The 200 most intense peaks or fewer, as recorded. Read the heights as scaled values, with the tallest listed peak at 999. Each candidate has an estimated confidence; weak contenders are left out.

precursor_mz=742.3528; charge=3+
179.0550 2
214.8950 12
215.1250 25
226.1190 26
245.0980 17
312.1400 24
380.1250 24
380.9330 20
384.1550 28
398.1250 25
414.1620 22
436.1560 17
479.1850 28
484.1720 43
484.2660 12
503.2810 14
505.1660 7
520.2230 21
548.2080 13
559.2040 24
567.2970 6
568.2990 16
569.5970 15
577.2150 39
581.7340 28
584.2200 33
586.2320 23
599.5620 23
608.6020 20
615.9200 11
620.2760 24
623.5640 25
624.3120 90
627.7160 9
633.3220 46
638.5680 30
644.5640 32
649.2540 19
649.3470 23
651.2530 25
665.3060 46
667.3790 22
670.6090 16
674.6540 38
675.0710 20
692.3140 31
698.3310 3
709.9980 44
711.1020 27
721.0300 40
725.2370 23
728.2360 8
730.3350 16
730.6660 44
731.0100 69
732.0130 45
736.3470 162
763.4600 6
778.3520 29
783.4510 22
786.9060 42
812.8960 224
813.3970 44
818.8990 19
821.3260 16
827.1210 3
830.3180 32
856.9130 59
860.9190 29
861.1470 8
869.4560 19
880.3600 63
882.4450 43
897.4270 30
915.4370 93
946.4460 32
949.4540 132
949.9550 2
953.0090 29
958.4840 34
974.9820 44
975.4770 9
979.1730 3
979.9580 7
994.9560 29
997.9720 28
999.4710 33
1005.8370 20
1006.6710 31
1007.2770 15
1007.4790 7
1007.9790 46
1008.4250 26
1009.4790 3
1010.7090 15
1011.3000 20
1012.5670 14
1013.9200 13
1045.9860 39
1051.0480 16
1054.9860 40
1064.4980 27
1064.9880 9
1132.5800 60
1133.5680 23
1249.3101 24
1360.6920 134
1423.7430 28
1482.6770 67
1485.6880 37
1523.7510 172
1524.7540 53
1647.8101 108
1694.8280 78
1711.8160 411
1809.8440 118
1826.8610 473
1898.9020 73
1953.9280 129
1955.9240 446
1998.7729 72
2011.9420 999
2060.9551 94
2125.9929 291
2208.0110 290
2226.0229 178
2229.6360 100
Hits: {"VNGGADSTYIDGIDVVM[Oxidation]GGGRR": 0.90}
Chemical formula: C91H149N29O34S
Precursor mass error: -7.9 ppm
Cleavages seen: 10 of 21
Stretches of unproven order: G12-R22
Peak annotations:
2011.9420  y20+
1826.8610  y17+
1711.8160  y16+
2125.9929  y21+
812.8960  y15++
1523.7510  y14+
736.3470  p-H2O+++
1360.6920  y13+
949.4540  y18++
1809.8440  y17-NH3+
624.3120  y12++
1694.8280  y16-NH3+
1132.5800  y11+
1524.7540  y14+ iso1
813.3970  y15++ iso1
1054.9860  y21-NH3++
584.2200  b7-NH3+
997.9720  y20-NH3++
783.4510  y8-CH4SO+
949.9550  y18++ iso1

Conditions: Protease for the digest: trypsin. The instrument in this experiment was timsTOF Pro.